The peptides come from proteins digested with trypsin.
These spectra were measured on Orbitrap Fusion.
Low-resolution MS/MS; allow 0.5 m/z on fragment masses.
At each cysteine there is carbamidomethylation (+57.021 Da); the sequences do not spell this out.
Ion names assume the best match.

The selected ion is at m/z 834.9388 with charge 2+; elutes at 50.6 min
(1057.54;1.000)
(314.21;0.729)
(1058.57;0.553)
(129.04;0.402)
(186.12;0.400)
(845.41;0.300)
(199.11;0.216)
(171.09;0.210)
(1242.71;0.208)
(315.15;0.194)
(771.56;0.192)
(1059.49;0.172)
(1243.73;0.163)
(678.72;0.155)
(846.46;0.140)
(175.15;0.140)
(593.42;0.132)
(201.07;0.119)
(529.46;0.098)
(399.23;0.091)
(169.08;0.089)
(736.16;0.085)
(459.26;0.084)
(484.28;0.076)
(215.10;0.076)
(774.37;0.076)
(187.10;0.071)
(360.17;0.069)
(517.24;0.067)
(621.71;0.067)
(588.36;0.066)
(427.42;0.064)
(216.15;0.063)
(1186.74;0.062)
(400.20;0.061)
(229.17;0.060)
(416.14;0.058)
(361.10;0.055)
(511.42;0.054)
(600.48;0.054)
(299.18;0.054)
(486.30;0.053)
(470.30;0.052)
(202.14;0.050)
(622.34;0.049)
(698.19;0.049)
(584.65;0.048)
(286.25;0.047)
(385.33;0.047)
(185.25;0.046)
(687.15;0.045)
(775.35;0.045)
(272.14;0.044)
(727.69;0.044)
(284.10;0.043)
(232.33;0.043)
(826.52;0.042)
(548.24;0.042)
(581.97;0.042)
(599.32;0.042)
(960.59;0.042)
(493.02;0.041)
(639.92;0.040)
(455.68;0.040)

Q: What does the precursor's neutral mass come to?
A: In daltons, 1667.863, from (m/z − 1.00728) × 2.

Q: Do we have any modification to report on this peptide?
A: No, nothing to report.

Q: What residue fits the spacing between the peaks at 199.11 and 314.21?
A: The peaks are 115.10 apart, matching aspartate (D) with residue mass 115.03.

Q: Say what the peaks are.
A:
- 175.15: y1
- 360.17: y3
- 459.26: y4
- 588.36: y5
- 774.37: y6
- 845.41: y7
- 960.59: y8
- 1057.54: y9
- 529.46: y9++
- 593.42: y10++
- 1242.71: y11
- 678.72: y12++
- 736.16: y13++
- 199.11: b2
- 314.21: b3
- 484.28: b5
- 215.10: y2-NH3
- 171.09: a2
- 286.25: a3
- 399.23: a4
- 775.35: y6 isotope
- 846.46: y7 isotope
- 1058.57: y9 isotope
- 1243.73: y11 isotope

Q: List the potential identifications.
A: VVDIGKPDAWEVQGR
Certainty: firm, 99%
Alternative assignments: none

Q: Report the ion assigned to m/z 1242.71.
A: m/z 1242.71, ion y11, the last 11 residues (GKPDAWEVQGR), charge 1+.

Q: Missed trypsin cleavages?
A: No site was missed.

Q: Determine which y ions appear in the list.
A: y1, y3, y4, y5, y6, y7, y8, y9, y10, y11, y12 and y13.

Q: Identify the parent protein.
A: Large ribosomal subunit assembly factor BipA (typA, I7G6X1), residues 373 to 387.